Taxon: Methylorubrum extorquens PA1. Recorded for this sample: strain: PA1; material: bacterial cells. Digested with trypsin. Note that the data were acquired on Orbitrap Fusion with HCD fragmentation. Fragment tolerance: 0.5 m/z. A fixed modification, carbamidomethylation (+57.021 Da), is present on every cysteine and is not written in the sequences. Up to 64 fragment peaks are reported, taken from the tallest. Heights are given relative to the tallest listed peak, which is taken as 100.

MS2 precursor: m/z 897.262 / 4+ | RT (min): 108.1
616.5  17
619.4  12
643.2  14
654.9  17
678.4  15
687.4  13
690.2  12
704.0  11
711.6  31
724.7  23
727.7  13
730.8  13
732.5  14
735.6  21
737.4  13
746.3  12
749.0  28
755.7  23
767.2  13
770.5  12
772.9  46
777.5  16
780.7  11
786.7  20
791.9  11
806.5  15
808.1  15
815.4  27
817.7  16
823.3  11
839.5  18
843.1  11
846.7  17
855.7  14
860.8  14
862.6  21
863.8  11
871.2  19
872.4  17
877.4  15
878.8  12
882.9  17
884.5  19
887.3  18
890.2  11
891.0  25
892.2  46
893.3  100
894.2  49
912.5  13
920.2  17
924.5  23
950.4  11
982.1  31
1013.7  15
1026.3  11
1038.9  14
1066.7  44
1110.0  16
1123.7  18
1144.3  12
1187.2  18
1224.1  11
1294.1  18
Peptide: LALLGDAAHVIHPLAGQGLNLGLAGAAALAEAVTGALR
Estimated confidence: fairly confident
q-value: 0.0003; Measured neutral mass: 3585.019 Da; Order taken from the database: L1-G22, L23-A24, L29-E31, V33-R38
Peak labels: y6 at 616.5, y7 at 687.4, b22²⁺ at 1066.7, b24³⁺ at 772.9, b25²⁺ at 1187.2, b28²⁺ at 1294.1, b13²⁺ or b20³⁺ at 654.9, b14²⁺ or b22³⁺ at 711.6, b19²⁺ or b30³⁺ at 924.5